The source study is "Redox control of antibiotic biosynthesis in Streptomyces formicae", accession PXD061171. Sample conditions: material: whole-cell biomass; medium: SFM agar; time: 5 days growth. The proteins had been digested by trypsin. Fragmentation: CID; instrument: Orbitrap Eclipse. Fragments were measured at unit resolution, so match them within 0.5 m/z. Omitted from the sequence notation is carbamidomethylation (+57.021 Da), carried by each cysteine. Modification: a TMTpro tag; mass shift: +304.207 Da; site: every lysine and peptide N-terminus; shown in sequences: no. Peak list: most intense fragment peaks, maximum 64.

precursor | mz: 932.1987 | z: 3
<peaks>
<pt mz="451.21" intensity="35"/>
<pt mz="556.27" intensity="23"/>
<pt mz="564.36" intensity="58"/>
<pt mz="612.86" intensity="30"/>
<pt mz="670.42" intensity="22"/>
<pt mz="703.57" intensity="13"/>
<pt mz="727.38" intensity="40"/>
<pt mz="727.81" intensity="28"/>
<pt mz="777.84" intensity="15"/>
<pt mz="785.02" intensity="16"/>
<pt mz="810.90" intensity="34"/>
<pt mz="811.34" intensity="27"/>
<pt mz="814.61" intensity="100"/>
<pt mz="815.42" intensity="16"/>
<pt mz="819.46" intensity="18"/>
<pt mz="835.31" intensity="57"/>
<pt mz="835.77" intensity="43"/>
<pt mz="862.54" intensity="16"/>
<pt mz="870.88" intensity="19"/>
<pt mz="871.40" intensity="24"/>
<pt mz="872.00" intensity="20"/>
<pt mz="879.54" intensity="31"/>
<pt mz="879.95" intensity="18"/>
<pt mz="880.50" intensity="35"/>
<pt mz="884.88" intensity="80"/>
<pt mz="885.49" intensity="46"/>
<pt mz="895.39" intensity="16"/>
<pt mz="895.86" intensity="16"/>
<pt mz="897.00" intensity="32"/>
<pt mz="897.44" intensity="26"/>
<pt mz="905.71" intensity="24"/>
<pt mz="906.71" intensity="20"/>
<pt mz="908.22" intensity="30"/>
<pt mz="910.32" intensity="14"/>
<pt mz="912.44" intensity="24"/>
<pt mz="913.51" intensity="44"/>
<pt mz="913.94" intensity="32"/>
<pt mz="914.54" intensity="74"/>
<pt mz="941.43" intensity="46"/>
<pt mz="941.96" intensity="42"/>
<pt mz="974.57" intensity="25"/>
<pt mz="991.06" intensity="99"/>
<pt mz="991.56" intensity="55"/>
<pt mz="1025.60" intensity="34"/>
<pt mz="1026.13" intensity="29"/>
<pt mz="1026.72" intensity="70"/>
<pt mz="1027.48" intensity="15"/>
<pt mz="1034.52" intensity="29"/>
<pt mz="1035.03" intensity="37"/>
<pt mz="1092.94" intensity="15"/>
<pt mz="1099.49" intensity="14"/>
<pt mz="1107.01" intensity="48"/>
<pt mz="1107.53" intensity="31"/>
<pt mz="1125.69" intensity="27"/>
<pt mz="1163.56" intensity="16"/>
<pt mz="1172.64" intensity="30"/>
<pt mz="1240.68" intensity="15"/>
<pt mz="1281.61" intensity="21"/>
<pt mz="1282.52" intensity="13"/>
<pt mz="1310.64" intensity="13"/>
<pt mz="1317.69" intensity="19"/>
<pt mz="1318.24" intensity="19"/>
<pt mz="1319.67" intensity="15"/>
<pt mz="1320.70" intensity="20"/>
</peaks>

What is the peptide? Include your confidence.
ALLTAAEHIDNTDVLVSYLK, probability 99%

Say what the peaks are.
451.21,y(1)
556.27,b(8)^2
564.36,y(2)
612.86,b(9)^2
670.42,b(10)^2
703.57,b(4)
727.38,y(3) or b(11)^2
777.84,b(12)^2
814.61,y(4)
815.42,y(4)+i
835.31,b(13)^2
884.88,b(14)^2
913.51,y(5)
941.43,b(15)^2
974.57,b(7)
991.06,b(16)^2
1026.72,y(6)
1035.03,b(17)^2
1125.69,y(7)
1163.56,b(19)-H2O^2
1172.64,b(19)^2
1240.68,y(8)

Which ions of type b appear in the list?
b4, b7, b8, b9, b10, b12, b13, b14, b15, b16, b17 and b19.